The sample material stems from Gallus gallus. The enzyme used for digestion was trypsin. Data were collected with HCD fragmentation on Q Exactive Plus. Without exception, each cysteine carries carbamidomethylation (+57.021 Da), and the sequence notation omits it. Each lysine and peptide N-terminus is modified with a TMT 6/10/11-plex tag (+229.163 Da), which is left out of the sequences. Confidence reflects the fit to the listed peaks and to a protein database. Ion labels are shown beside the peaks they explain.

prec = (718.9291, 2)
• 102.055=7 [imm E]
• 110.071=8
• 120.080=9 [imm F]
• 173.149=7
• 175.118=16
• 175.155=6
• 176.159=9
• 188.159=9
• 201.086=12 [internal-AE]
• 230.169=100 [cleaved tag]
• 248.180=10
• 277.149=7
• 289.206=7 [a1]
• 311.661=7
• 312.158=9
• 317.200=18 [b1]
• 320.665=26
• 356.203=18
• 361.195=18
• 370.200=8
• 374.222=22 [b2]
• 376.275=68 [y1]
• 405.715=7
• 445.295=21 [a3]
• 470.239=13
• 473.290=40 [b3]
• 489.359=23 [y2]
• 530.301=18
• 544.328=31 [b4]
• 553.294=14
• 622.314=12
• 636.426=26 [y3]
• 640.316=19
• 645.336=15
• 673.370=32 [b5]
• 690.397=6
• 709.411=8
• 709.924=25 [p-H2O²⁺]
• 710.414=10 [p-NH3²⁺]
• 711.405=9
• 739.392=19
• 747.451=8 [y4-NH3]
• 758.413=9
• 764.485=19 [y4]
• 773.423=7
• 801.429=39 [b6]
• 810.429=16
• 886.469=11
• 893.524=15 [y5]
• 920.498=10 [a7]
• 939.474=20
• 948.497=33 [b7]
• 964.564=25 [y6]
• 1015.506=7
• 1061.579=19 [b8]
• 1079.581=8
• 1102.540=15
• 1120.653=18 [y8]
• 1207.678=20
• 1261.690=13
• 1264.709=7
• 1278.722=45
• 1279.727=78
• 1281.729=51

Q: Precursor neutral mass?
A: 1435.844 Da; that is (m/z − 1.00728) times 2.

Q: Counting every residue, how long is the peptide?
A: Length: 9 residues.

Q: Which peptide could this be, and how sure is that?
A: SGVAEQFLK
ID confidence: firm
Runners-up: -
Probable second peptide in the scan: HADSVAELSEQLDNLQR (3+, m/z 718.70): y1 175.118, y4 530.301, b3 553.294, b5 739.392, y6 758.413, b6 810.429, y7 886.469, b7 939.474, y9 1102.540